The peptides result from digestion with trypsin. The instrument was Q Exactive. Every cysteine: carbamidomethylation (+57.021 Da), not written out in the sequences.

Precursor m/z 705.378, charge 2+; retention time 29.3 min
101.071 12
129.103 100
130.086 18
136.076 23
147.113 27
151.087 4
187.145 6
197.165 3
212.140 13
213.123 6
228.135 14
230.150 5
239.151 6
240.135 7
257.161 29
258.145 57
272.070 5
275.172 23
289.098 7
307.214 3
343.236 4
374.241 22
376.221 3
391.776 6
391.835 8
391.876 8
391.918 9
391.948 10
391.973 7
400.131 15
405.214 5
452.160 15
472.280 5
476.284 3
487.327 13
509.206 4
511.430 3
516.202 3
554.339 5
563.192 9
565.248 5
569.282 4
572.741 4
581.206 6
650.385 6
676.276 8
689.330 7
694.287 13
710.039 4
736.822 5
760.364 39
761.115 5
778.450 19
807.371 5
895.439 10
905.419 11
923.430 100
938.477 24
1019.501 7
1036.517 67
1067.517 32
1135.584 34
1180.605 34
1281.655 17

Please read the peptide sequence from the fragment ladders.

The neutral mass is 1408.741 Da for the 2+ precursor at m/z 705.378.

y ions: C-terminus first, starting mass water plus a proton (19.018):
y1 147.113: +128.095 = K
y2 275.172: +128.059 = Q
y3 374.241: +99.069 = V
y4 487.327: +113.086 = L/I
y5 650.385: +163.058 = Y
y ion 778.450: +128.065 = a gap, perhaps Q, or A + G
y ion 938.477: +160.027 = C(+57.02)
y ion 1067.517: +129.040 = E
y ion 1180.605: +113.088 = L/I
y ion 1281.655: +101.050 = T
Gap from the last y ion to MH+: 128.09 = K

In the b series, reading runs from the N-terminus and begins at a proton (1.007):
b2 230.150: +229.143 = a gap, perhaps K + T
b3 343.236: +113.086 = L/I
b4 472.280: +129.044 = E
b6 689.330: +217.050 = a gap, perhaps C(+57.02) + G
b7 760.364: +71.034 = A
b8 923.430: +163.066 = Y
b9 1036.517: +113.087 = L/I
b10 1135.584: +99.067 = V
MH+ minus water minus the last b ion: 256.15 = a gap, perhaps K + Q

Joining the ladders at b 689.330 and y 778.450: 57.02 = G

So the match is KTIECGAYIVQK, and its mass works out to 1408.738 Da. The steps do not tell L from I, so the letters chosen there are not shown by the ladders.

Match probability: 99%
Marked peaks: y1+ (147.113); y2+ (275.172); y3+ (374.241); y4+ (487.327); y5+ (650.385); y7+ (778.450); y8+ (938.477); y9+ (1067.517); y10+ (1180.605); y11+ (1281.655); b2+ (230.150); b3+ (343.236); b4+ (472.280); b6+ (689.330); b7+ (760.364); b8+ (923.430); b9+ (1036.517); b10+ (1135.584); y1-H2O+ (129.103); y1-NH3+ (130.086); y2-H2O+ (257.161); y2-NH3+ (258.145); b2-H2O+ (212.140); b2-NH3+ (213.123); b8-H2O+ (905.419); a8+ (895.439); int(VQ) (228.135); int(CGA) (289.098); int(YIV) (376.221); int(GAYI) (405.214); int(CGAY) (452.160); imm. Q (101.071); imm. Y (136.076)